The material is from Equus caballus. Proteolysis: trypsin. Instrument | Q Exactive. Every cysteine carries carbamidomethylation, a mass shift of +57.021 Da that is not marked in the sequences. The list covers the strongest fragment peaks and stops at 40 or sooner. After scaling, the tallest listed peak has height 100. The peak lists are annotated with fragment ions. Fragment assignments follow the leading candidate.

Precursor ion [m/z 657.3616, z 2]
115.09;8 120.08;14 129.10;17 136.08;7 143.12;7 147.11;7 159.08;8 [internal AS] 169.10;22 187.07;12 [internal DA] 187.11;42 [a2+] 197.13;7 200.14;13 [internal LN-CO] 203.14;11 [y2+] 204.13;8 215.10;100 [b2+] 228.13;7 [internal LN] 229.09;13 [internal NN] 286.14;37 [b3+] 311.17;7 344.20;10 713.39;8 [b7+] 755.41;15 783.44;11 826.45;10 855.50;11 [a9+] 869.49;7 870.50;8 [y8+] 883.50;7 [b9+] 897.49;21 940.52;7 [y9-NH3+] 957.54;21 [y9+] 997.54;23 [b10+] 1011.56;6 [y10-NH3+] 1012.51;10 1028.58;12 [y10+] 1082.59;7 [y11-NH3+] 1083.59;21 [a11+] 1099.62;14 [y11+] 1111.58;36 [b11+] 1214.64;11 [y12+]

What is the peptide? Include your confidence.
VDAASLRGLNNLA
How sure: 99%
Next best: none close

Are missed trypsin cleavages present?
1 missed: after R7.